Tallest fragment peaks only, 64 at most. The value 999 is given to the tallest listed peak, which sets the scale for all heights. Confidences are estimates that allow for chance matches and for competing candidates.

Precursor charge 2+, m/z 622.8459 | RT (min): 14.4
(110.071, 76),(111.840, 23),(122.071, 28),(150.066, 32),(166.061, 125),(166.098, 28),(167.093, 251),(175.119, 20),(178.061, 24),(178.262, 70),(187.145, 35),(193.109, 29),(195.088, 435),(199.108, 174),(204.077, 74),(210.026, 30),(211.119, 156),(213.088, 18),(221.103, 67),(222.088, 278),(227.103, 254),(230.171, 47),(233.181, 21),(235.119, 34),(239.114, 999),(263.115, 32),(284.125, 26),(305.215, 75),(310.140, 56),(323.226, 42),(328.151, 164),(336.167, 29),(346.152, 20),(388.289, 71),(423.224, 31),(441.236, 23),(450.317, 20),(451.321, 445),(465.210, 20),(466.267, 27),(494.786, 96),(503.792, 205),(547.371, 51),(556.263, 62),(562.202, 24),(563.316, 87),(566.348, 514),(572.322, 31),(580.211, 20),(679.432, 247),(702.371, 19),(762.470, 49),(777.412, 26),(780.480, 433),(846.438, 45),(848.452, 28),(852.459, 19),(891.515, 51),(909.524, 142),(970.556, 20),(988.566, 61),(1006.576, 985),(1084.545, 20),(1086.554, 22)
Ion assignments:
ion	m/z
imm(H)	110.07
internal-PE-CO	199.11
a_2	211.12
b_2-H2O	221.10
internal-PE	227.10
internal-HP	235.12
b_2	239.11
intact tag	305.22
internal-PET-H2O	310.14
internal-PET	328.15
b_3	336.17
internal-PETL	441.24
y_1	451.32
b_4	465.21
y_6-H2O 2+	494.79
y_6 2+	503.79
internal-PETLD	556.26
y_7-H2O 2+	563.32
y_2	566.35
y_7 2+	572.32
y_3	679.43
y_4-H2O	762.47
y_4	780.48
y_5-H2O	891.52
y_5	909.52
y_6-H2O	988.57
y_6	1006.58
Best hit: THPETLDK[+304.2071] [near certain]
PTMs: a TMTpro tag on K8
Explained intensity: 72%
Bond coverage: 7 of 7
Protein match: Myoglobin (Mb, P04247)
Protein positions: 36-43
Organism: Mus musculus
Observed mass: 1243.677 Da
Stretches of unproven order: none

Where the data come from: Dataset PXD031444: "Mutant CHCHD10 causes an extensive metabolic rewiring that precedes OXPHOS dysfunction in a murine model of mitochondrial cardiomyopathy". Derived from Mus musculus. Sample details: material: heart. Cleaved with trypsin. Acquired on Orbitrap Fusion Lumos with HCD.